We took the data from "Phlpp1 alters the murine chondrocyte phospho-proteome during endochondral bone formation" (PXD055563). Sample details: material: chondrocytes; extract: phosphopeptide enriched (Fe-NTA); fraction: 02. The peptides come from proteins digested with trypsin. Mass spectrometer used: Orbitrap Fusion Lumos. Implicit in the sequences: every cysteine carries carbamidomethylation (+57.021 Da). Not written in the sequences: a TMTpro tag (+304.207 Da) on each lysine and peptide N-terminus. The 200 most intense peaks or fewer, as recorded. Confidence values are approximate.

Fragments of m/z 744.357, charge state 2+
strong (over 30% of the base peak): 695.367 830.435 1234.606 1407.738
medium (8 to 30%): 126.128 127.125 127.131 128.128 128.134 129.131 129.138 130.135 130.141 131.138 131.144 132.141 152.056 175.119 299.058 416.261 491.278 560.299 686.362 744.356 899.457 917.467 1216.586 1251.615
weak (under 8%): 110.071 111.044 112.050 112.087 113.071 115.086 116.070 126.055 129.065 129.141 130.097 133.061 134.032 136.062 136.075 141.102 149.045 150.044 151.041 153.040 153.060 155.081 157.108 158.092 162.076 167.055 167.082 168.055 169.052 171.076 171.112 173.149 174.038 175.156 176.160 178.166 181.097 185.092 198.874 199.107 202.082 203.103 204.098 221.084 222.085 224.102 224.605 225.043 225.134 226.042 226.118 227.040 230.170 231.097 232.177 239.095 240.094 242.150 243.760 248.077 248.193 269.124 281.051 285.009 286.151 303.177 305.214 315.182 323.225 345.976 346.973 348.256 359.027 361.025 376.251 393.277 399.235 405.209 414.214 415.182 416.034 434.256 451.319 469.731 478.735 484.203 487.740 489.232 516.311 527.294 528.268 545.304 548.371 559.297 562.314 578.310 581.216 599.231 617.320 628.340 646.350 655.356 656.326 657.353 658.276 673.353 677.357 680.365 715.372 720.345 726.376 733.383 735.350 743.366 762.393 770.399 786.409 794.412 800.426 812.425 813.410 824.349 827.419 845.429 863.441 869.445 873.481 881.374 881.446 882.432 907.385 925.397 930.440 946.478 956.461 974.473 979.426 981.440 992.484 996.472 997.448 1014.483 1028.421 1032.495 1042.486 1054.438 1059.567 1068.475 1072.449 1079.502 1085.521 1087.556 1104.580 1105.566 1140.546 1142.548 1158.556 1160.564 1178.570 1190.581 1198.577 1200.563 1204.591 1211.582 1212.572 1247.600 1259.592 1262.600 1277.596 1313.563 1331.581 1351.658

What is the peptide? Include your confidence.
1) ADS[Phospho]PSTEIQR (confidence 99%)

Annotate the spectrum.
112.087,immonium R-NH3
126.128,tag reporter
127.125,tag reporter
127.131,tag reporter
128.128,tag reporter
128.134,tag reporter
129.131,tag reporter
129.138,tag reporter
129.141,tag reporter
130.135,tag reporter
130.141,tag reporter
131.138,tag reporter
131.144,tag reporter
132.141,tag reporter
157.108,y1-H2O
158.092,y1-NH3
167.082,int(PS-H2O)
175.119,y1
185.092,int(PS)
203.103,int(TE-CO)
231.097,int(TE)
242.150,int(IQ)
286.151,y2-NH3
303.177,y2
305.214,whole tag
348.256,a1
376.251,b1
399.235,y3-NH3
415.182,int(PSTE)
416.261,y3
491.278,b2
527.294,y4-H2O
528.268,int(PSTEI)
545.304,y4
560.299,b3-H3PO4
628.340,y5-H2O
646.350,y5
656.326,int(PSTEIQ)
657.353,b4-H3PO4
658.276,b3
695.367,precursor-H3PO4^2+
715.372,y6-H2O
733.383,y6
735.350,precursor-H2O^2+
744.356,precursor^2+
812.425,y7-H2O
813.410,y7-NH3
824.349,b5-H2O
830.435,y7
845.429,b6-H3PO4
899.457,y8-H3PO4
925.397,b6-H2O
974.473,b7-H3PO4
979.426,y8-H2O
1014.483,y9-H3PO4
1054.438,b7-H2O
1072.449,b7
1087.556,b8-H3PO4

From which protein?
Coiled-coil domain-containing protein 57 (Ccdc57, Q6PHN1), residues 515 to 524.

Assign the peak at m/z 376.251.
That's b1 at m/z 376.251, in other words the first residue (A), charge 1+.